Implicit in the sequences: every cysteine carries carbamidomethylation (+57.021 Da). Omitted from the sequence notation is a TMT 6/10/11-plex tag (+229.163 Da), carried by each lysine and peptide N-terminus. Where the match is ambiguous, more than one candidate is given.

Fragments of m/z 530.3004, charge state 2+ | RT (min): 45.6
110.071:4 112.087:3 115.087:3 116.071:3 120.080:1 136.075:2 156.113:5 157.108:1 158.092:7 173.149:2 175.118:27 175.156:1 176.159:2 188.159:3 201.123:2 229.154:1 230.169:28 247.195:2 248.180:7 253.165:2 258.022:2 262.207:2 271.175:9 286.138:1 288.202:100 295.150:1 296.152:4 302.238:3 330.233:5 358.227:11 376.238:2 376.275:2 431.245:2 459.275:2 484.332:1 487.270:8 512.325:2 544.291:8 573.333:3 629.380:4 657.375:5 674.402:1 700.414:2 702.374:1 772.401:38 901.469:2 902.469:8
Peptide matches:
1. QEGLDLR: 0.98
Modified residues: only the fixed ones | Calculated mass: 1058.5923 Da | Precursor error: -5.7 ppm | Share of listed intensity explained: 78% | Bonds covered: 6 of 6 | Neutral mass: 1058.586 Da
Assignments:
112.09: R-NH3 immonium
157.11: y1-H2O
158.09: y1-NH3
175.12: y1
230.17: cleaved tag
271.18: y2-NH3
286.14: internal GLD
288.20: y2
330.23: a1
358.23: b1
459.28: a2
487.27: b2
544.29: b3
573.33: y5
629.38: a4
657.38: b4
702.37: y6
772.40: b5

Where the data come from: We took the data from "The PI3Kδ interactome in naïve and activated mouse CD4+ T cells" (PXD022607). The sample under study is from Mus musculus. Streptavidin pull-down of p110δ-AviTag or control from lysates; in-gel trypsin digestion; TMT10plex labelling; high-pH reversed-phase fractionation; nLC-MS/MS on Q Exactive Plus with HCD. The digesting enzyme was trypsin. Setup: Q Exactive Plus, HCD.